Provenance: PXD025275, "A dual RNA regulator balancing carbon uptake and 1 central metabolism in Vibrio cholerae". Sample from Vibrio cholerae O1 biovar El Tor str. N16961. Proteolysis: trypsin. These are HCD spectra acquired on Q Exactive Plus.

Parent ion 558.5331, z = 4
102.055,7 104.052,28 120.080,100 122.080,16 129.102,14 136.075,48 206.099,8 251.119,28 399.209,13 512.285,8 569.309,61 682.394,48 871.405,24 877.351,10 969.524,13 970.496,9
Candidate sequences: {"MFIGHGVEVYEGMVIGIHSR": "90%"}
Mods: none; Molecular formula: C100H155N27O27S2; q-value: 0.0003; Source protein: Large ribosomal subunit assembly factor BipA (bipA, Q9KNJ4); Precursor neutral mass: 2230.103 Da
Matched peaks: [(102.055, "imm(E)"), (104.052, "imm(M)"), (120.080, "imm(F)"), (136.075, "imm(Y)"), (251.119, "a2"), (399.209, "y3"), (512.285, "y4"), (569.309, "y5"), (682.394, "y6"), (871.405, "b8"), (969.524, "y9"), (970.496, "b9")]